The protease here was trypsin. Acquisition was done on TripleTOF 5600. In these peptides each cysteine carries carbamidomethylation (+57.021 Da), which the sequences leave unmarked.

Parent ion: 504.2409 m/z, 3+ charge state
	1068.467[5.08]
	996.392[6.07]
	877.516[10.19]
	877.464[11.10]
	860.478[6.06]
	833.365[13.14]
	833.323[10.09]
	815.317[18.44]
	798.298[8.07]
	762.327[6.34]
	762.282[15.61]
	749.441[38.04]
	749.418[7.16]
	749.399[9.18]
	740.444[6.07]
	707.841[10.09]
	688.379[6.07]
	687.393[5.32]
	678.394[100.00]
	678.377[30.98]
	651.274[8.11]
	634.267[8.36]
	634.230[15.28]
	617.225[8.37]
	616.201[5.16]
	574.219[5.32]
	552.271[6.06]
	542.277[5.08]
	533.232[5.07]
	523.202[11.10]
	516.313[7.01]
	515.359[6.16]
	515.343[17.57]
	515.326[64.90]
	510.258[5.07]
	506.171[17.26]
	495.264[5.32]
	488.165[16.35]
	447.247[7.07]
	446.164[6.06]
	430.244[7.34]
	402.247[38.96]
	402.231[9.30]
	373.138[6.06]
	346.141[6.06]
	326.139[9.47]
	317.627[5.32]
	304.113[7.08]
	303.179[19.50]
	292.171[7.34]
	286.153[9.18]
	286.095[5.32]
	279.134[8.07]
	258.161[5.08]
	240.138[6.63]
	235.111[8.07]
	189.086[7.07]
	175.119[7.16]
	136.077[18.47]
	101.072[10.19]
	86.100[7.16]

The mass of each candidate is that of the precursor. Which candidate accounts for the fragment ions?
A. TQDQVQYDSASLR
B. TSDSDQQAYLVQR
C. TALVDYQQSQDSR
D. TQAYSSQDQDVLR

Chosen: B (TSDSDQQAYLVQR). Matched b and y ion counts: 1 for A, 13 for B, 1 for C and 1 for D.

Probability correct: 0.99
Identified fragments: 101.072 = imm. Q; 136.077 = imm. Y; 175.119 = y1+; 189.086 = b2+; 286.153 = y2-NH3+; 303.179 = y2+; 304.113 = b3+; 373.138 = b4-H2O+; 402.247 = y3+; 488.165 = b5-H2O+; 506.171 = b5+; 515.326 = y4+; 552.271 = y9-NH3++; 634.230 = b6+; 678.394 = y5+; 749.441 = y6+; 762.282 = b7+; 815.317 = b8-H2O+; 833.323 = b8+; 860.478 = y7-NH3+; 996.392 = b9+